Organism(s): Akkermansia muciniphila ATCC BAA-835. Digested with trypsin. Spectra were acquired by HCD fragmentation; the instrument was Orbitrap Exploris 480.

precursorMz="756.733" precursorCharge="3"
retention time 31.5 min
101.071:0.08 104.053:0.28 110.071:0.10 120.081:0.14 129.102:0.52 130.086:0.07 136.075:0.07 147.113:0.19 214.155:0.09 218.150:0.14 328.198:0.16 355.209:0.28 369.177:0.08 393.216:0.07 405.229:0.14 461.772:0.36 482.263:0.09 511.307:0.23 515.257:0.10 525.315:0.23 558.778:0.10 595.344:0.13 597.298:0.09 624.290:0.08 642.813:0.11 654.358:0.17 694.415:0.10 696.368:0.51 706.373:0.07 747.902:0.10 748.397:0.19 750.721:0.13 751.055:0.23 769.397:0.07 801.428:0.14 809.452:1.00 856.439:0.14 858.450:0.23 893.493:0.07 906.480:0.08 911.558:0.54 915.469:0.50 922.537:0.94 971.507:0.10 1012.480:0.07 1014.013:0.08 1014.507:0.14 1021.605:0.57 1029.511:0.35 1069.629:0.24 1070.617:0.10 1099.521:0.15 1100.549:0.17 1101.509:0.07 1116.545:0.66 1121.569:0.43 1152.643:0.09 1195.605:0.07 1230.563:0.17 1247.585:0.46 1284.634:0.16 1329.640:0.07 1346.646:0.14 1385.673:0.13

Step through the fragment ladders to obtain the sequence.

For the precursor at m/z 756.733 in charge state 3+, the neutral mass is 2267.177 Da.

We read the y series from the C-terminus, starting from water plus a proton (19.018):
y1 147.113: +128.095 = K
y2 218.150: +71.037 = A
y3 355.209: +137.059 = H
y5 525.315: +170.106 = possibly A + V, or G + L/I
y6 654.358: +129.043 = E
y7 801.428: +147.070 = F
y8 858.450: +57.022 = G
y9 915.469: +57.019 = G
y10 1029.511: +114.042 = N
y11 1116.545: +87.034 = S
y12 1247.585: +131.040 = M
y13 1346.646: +99.061 = V
Subtract the last y ion from the whole peptide (MH+): 921.54 = an unassigned stretch

The b series goes from the N-terminus, and its starting value is a proton (1.007):
b? 328.198: +327.191 = an unassigned stretch
b? 597.298: +269.100 = an unassigned stretch
b? 696.368: +99.070 = V
b? 809.452: +113.084 = L/I
b? 922.537: +113.085 = L/I
b? 1021.605: +99.068 = V
b? 1152.643: +131.038 = M

These steps get as far as {327.191}{269.100}VLLVMSNGGFE{170.106}HAK, leaving the gaps open. I and L are not distinguished.

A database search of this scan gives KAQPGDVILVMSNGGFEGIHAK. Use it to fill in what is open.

327.191 = KAQ (calculated 327.191)
269.100 = PGD (calculated 269.101)
170.106 = GI (calculated 170.106)
Peptide mass: 2267.173 Da (calculated).

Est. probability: 99%
Peak identities:
y1 147.11
y2 218.15
y3 355.21
y5 525.32
y6 654.36
y7 801.43
y8 858.45
y9 915.47
y10 1029.51
y10++ 515.26
y11 1116.55
y11++ 558.78
y12 1247.59
y12++ 624.29
y13 1346.65
b3 328.20
b6 597.30
b7 696.37
b8 809.45
b8++ 405.23
b9 922.54
b9++ 461.77
b10 1021.61
b10++ 511.31
b11 1152.64
y1-H2O 129.10
y1-NH3 130.09
y10-NH3 1012.48
y11-NH3 1099.52
y12-NH3 1230.56
precursor-NH3+++ 751.06
int. PGDV 369.18
int. PGDVI 482.26
int. PGDVIL 595.34
imm(Q) 101.07
imm(M) 104.05
imm(H) 110.07
imm(F) 120.08
Another precursor seems to contribute: KTYPMNFLSGIDK/2 at m/z 757.40, with b3 393.22, y10 1121.57, y11 1284.63, y12 1385.67